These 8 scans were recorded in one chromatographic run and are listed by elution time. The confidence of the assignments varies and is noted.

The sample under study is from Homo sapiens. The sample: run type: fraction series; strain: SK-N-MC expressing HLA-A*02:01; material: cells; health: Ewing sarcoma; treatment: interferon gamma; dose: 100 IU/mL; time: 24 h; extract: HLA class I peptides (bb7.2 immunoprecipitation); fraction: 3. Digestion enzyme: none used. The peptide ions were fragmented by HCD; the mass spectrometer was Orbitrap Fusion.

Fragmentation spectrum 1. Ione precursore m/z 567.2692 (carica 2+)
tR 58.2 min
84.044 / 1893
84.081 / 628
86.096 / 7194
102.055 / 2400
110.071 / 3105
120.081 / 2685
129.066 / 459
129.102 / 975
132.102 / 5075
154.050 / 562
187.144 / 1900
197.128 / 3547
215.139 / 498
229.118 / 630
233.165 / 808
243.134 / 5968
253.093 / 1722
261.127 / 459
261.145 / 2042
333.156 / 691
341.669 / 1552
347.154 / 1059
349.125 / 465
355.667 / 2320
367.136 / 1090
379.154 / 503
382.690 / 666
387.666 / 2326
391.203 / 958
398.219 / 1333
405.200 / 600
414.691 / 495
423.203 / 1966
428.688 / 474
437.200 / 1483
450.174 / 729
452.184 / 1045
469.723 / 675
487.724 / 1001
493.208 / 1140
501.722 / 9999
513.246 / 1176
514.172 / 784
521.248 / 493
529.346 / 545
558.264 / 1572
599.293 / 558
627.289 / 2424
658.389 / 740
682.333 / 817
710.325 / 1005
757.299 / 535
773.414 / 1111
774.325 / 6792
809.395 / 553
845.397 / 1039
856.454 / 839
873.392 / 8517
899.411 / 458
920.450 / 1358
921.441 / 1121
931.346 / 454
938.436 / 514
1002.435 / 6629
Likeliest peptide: FLHDNM[+15.9949]VEI
Reliability: secure
Elemental formula: C50H76N12O16S | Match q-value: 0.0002
Marked peaks: imm E-H2O 84.04, imm L/I 86.10, imm E 102.06, imm H 110.07, imm F 120.08, y_1 132.10, int(VE) 229.12, a_2 233.17, y_2-H2O 243.13, int(HD) 253.09, y_2 261.15, int(HDN) 367.14, b_6-NH3 2+ 379.15, b_6 2+ 387.67, b_3 398.22, b_7-NH3 2+ 428.69, b_7 2+ 437.20, b_8-NH3 2+ 493.21, b_8 2+ 501.72, b_4 513.25, int(HDNM[+15.9949]) 514.17, precursor-H2O 2+ 558.26, a_5 599.29, b_5 627.29, b_6-CH4SO 710.33, b_6-NH3 757.30, b_6 774.33, b_7-CH4SO 809.40, a_7 845.40, b_7 873.39, b_8-CH4SO 938.44, b_8 1002.44
Looks chimeric with: TLM[+15.9949]DEGLRLA, charge 2, m/z 567.80; its peaks: b_2 215.14, y_5 529.35, y_6 658.39, y_7 773.41, y_8 920.45

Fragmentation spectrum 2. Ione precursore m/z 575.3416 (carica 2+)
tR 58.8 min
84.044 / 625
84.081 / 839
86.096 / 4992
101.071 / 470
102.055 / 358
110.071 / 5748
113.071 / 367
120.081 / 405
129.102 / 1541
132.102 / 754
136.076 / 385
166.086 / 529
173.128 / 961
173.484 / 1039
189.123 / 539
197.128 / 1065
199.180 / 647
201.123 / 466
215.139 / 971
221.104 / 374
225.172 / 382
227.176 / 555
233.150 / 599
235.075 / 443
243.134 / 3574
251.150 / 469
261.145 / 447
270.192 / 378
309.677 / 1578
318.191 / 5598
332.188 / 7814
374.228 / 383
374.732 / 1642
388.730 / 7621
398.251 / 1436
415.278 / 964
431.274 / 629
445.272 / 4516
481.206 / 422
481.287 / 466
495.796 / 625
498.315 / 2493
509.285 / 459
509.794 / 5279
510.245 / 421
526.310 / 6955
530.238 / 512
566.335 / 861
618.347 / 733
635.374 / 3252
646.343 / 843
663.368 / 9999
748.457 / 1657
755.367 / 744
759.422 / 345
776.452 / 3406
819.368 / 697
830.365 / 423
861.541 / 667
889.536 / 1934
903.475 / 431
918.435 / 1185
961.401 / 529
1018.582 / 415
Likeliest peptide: RLQQHLLEI
Reliability: secure
Elemental formula: C51H88N16O14 | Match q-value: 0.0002
Marked peaks: imm E-H2O 84.04, imm L/I 86.10, imm Q 101.07, imm E 102.06, imm H 110.07, y_1 132.10, int(LL-CO) 199.18, int(LL) 227.18, y_2-H2O 243.13, int(HL) 251.15, y_2 261.15, b_2 270.19, b_5 2+ 332.19, y_3 374.23, b_6 2+ 388.73, b_3 398.25, b_7 2+ 445.27, a_4 498.32, b_4-NH3 509.29, b_8 2+ 509.79, b_4 526.31, precursor-H2O 2+ 566.34, a_5 635.37, b_5-NH3 646.34, b_5 663.37, a_6 748.46, b_6-NH3 759.42, b_6 776.45, a_7 861.54, b_7 889.54, b_8 1018.58

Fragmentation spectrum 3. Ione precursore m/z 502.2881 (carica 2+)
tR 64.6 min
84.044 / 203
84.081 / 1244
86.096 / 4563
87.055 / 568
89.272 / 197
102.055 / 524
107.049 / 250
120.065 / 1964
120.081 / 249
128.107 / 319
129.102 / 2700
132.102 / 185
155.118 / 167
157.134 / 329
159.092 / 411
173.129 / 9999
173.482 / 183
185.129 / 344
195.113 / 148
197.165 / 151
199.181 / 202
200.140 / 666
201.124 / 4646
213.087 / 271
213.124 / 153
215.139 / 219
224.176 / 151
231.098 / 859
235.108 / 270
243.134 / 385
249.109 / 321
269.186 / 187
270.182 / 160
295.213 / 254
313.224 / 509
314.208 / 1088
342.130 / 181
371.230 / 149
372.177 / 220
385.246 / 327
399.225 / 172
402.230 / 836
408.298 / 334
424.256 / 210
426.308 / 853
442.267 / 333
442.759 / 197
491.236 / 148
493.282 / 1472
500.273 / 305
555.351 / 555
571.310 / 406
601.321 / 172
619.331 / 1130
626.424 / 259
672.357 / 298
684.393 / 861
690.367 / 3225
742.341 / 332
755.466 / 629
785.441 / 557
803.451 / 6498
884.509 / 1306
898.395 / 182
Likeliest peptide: SLLAKLEET
Reliability: secure
Elemental formula: C44H78N10O16 | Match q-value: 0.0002
Marked peaks: imm E-H2O 84.04, imm K-NH3 84.08, imm L/I 86.10, y_1-H2O 102.06, y_1 120.07, int(LA-CO) 157.13, a_2 173.13, int(LA) 185.13, int(AK) 200.14, b_2 201.12, int(LE-CO) 215.14, y_2-H2O 231.10, int(LE) 243.13, y_2 249.11, int(LAK) 313.22, b_3 314.21, int(KLE) 371.23, int(LEE) 372.18, b_4 385.25, y_7 2+ 402.23, int(LLAK) 426.31, int(AKLE) 442.27, b_8 2+ 442.76, y_4 491.24, precursor-H2O 2+ 493.28, int(KLEE) 500.27, y_5-H2O 601.32, y_5 619.33, b_6 626.42, y_6-H2O 672.36, y_6 690.37, b_7 755.47, y_7-H2O 785.44, y_7 803.45, b_8 884.51

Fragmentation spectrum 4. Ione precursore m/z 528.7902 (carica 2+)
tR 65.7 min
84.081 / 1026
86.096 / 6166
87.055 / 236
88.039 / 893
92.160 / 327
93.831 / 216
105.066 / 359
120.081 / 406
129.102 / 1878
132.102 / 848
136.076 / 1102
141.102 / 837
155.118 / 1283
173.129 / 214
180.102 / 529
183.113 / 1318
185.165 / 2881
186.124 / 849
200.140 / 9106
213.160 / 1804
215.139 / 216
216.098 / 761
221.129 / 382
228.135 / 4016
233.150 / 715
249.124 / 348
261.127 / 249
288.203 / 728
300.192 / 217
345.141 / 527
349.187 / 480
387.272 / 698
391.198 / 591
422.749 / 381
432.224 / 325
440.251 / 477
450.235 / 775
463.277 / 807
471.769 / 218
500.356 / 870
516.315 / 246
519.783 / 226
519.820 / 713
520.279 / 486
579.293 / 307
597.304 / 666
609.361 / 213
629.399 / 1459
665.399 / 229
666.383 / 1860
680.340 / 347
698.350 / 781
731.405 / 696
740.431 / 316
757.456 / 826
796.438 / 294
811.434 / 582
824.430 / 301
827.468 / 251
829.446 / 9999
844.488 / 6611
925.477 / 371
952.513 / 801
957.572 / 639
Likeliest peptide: NIYGKTFTL
Reliability: secure
Elemental formula: C50H77N11O14 | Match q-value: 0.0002
Marked peaks: imm K-NH3 84.08, imm L/I 86.10, a_1 87.06, imm F 120.08, y_1 132.10, imm Y 136.08, int(GK) 186.12, a_2 200.14, y_2-H2O 215.14, int(TF-CO) 221.13, b_2 228.14, y_2 233.15, int(TF) 249.12, int(YGK) 349.19, b_3 391.20, int(YGKT) 450.24, y_8 2+ 471.77, precursor-H2O 2+ 519.78, precursor-NH3 2+ 520.28, y_5 609.36, y_6 666.38, a_7 796.44, y_7-H2O 811.43, b_7 824.43, y_7 829.45, b_8 925.48
Looks chimeric with: VLSQEIVRL, charge 2, m/z 528.83; its peaks: b_2 213.16, y_2 288.20, b_3 300.19, y_3 387.27, y_4 500.36, y_5 629.40, y_6 757.46, y_7 844.49, y_8 957.57

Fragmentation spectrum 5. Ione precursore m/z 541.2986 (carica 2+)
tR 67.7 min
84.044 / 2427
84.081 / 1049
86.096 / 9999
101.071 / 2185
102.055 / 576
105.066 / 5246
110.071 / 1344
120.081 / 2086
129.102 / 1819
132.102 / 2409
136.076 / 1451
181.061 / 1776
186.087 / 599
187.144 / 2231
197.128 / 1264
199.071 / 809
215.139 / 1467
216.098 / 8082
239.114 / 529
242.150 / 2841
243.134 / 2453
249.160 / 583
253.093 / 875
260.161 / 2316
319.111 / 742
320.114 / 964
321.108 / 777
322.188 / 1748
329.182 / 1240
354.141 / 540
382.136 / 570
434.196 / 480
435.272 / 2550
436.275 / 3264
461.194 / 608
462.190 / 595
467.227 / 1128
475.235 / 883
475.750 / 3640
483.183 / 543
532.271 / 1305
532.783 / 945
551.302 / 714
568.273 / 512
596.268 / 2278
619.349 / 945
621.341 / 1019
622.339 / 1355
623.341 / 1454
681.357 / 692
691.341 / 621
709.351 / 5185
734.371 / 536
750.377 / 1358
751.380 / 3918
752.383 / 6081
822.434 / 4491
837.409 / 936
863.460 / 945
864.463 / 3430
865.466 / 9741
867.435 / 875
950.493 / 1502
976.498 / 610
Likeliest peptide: LTHDELIQL
Reliability: secure
Elemental formula: C48H80N12O16 | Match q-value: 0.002
Marked peaks: imm E-H2O 84.04, imm L/I 86.10, imm Q 101.07, imm E 102.06, imm H 110.07, y_1 132.10, a_2 187.14, b_2-H2O 197.13, b_2 215.14, y_2-H2O 242.15, y_2-NH3 243.13, y_2 260.16, int(THD) 354.14, int(HDE) 382.14, b_4 467.23, b_8 2+ 475.75, int(THDE) 483.18, precursor-NH3 2+ 532.78, a_5 568.27, b_5 596.27, a_6 681.36, b_6-H2O 691.34, b_6 709.35, b_7 822.43, b_8 950.49
Looks chimeric with: SQIEADFRL, charge 2, m/z 539.78; its peaks: b_2 216.10, b_3 329.18, y_3 435.27, y_6 750.38, y_7 863.46

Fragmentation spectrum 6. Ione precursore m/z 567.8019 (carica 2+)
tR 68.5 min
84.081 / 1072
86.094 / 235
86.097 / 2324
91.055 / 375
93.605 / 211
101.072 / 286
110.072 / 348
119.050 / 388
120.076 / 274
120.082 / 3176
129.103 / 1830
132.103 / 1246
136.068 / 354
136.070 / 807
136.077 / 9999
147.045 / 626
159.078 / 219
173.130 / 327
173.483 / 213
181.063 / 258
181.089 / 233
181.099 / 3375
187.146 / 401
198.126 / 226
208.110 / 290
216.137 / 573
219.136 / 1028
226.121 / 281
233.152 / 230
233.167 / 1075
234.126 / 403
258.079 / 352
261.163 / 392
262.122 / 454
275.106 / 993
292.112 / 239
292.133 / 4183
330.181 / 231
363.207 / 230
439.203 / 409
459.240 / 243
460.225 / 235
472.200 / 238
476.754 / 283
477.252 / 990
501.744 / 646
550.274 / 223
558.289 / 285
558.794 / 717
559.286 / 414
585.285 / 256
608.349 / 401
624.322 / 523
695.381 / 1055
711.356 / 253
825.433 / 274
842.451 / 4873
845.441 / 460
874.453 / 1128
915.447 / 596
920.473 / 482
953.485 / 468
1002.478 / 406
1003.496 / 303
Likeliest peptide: FLYNHGIGTL
Reliability: probable
Elemental formula: C54H79N13O14 | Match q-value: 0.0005
Marked peaks: imm L/I 86.10, imm H 110.07, imm F 120.08, y_1 132.10, imm Y 136.08, y_2 233.15, a_2 233.17, b_2 261.16, int(YNHG) 472.20, b_7 845.44, y_8 874.45
Looks chimeric with: YQFSKNFSL, charge 2, m/z 567.29; its peaks: y_2 219.14, b_2 292.13, b_3 439.20, y_5 608.35, y_6 695.38, y_7 842.45, b_7 915.45, b_8 1002.48

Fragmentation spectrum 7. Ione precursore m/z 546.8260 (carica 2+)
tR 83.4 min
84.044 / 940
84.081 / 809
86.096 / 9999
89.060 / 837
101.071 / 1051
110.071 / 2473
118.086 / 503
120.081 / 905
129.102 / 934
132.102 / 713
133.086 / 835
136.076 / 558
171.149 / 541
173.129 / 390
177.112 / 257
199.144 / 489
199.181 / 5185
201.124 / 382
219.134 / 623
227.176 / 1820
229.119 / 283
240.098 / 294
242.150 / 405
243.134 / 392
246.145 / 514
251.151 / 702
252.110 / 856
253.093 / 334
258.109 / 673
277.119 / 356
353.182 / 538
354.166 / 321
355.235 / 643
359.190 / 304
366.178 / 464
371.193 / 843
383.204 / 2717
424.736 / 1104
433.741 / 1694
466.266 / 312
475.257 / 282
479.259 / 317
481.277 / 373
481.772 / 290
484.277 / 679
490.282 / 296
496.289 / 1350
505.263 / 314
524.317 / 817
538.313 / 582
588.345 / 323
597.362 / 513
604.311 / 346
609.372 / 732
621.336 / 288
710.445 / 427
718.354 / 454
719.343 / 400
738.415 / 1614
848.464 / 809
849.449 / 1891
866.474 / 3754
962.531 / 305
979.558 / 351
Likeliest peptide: LIQELIHNL
Reliability: secure
Elemental formula: C50H85N13O14 | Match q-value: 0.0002
Marked peaks: imm E-H2O 84.04, imm L/I 86.10, imm Q 101.07, imm H 110.07, y_1 132.10, a_2 199.18, b_2 227.18, y_2-NH3 229.12, int(QE-H2O) 240.10, int(IQ) 242.15, int(EL) 243.13, y_2 246.15, int(IH) 251.15, int(HN) 252.11, int(QE) 258.11, int(IQE-H2O) 353.18, b_3 355.24, y_3-NH3 366.18, int(IQE) 371.19, y_3 383.20, y_7-H2O 2+ 424.74, y_7 2+ 433.74, b_4-H2O 466.27, y_4-NH3 479.26, b_8 2+ 481.28, y_8-NH3 2+ 481.77, b_4 484.28, y_8 2+ 490.28, y_4 496.29, precursor-NH3 2+ 538.31, b_5 597.36, y_5 609.37, b_6 710.45, y_6 738.42, y_7-H2O 848.46, y_7-NH3 849.45, y_7 866.47, y_8-NH3 962.53, y_8 979.56

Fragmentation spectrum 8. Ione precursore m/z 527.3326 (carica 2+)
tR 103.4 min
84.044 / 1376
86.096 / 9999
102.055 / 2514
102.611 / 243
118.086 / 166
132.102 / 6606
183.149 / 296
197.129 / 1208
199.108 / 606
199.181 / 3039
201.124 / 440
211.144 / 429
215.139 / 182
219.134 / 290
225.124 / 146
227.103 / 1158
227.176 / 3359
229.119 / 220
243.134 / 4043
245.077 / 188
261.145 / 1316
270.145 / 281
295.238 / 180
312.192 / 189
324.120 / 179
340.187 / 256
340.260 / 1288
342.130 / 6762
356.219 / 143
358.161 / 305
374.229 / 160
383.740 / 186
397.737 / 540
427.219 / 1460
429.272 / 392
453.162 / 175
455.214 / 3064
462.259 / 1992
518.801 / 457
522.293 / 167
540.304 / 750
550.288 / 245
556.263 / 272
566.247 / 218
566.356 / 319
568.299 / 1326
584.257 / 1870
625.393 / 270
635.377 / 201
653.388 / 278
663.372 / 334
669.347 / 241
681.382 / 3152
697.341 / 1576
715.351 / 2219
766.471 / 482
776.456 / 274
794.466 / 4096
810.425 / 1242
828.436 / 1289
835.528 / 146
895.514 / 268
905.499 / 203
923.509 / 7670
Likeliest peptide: LLLDVAPLSL
Reliability: favoured
Marked peaks: imm L/I 86.10, y_1 132.10, a_2 199.18, y_2-H2O 201.12, y_2 219.13, b_2 227.18, b_3 340.26, y_4 429.27, b_6 625.39, b_8 835.53
Looks chimeric with: IILPEDIEL, charge 2, m/z 527.81; its peaks: y_2 261.15, y_3 374.23, b_5 566.36, b_6 681.38, y_6 715.35, b_7 794.47, y_7 828.44, b_8 923.51